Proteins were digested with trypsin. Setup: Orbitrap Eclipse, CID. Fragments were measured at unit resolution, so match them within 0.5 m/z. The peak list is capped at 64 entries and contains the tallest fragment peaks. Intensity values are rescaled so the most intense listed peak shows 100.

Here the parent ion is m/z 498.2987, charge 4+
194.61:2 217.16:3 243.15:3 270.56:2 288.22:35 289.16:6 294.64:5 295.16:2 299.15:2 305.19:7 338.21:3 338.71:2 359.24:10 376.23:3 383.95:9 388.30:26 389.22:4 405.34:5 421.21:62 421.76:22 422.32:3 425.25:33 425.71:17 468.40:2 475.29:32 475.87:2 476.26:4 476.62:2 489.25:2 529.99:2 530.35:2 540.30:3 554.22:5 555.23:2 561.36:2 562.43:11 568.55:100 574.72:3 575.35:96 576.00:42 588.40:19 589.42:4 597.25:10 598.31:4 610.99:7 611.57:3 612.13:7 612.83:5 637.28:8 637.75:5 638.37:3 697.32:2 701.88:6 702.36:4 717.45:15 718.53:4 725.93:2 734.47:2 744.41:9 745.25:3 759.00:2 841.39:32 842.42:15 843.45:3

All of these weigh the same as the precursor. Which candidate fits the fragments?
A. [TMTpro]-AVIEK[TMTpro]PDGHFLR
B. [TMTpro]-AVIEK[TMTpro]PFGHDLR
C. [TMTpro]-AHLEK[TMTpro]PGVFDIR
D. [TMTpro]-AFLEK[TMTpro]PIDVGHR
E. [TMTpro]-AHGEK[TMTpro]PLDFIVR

Choose B, [TMTpro]-AVIEK[TMTpro]PFGHDLR. Per candidate, the matched b and y ions number 14 for A, 21 for B, 4 for C, 4 for D and 2 for E.

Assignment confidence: 99%
Annotation:
288.22	y2
299.15	y5^2
359.24	b4^2
376.23	b1
421.21	y7^2
425.25	y8^3
475.29	b2
540.30	y4
568.55	b10^3
575.35	b5^2
588.40	b3
589.42	b3 iso1
597.25	y5
598.31	y5 iso1
701.88	y9^2
717.45	b4
718.53	b4 iso1
744.41	y6
745.25	y6 iso1
841.39	y7
842.42	y7 iso1